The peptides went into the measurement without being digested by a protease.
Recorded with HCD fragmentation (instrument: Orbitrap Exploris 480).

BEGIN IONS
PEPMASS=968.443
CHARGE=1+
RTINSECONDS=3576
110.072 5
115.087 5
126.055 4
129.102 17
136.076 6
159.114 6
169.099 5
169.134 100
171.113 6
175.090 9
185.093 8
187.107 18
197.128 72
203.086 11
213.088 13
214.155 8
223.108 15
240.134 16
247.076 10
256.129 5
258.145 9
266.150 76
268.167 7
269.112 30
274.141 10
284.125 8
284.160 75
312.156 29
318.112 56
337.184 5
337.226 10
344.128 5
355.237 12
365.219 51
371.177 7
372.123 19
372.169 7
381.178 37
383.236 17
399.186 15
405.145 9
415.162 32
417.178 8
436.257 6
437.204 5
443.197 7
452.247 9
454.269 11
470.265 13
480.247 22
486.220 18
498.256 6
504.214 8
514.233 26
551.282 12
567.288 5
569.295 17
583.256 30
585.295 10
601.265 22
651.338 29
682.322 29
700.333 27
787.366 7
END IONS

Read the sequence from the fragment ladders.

Precursor m/z 968.443, charge 1+, neutral mass 967.436 Da.

b series | from N-terminus | start H+ (1.007):
b2 203.086: +202.079 = a gap that could be A + M, or D + S, or T + T
b3 318.112: +115.026 = D
b4 415.162: +97.050 = P
b5 514.233: +99.071 = V
b6 601.265: +87.032 = S
b7 700.333: +99.068 = V
b8 787.366: +87.033 = S
End of the b ladder to MH+ - H2O: 163.07 = Y

Sequence with mass gaps: [202.079]DPVSVSY.

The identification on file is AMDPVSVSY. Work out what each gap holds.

202.079: AM, 202.078 by calculation
The whole peptide comes to 967.432 Da, against 967.436 measured.

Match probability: 99%
Peak identities: 136.076: immonium Y, 175.090: a2+, 203.086: b2+, 256.129: int(SVS-H2O), 266.150: int(PVS-H2O), 269.112: y2+, 274.141: int(SVS), 284.160: int(PVS), 312.156: int(DPV), 318.112: b3+, 344.128: int(MDP), 399.186: int(DPVS), 415.162: b4+, 437.204: y4-H2O+, 443.197: int(MDPV), 470.265: int(PVSVS), 514.233: b5+, 583.256: b6-H2O+, 601.265: b6+, 651.338: y6+, 682.322: b7-H2O+, 700.333: b7+, 787.366: b8+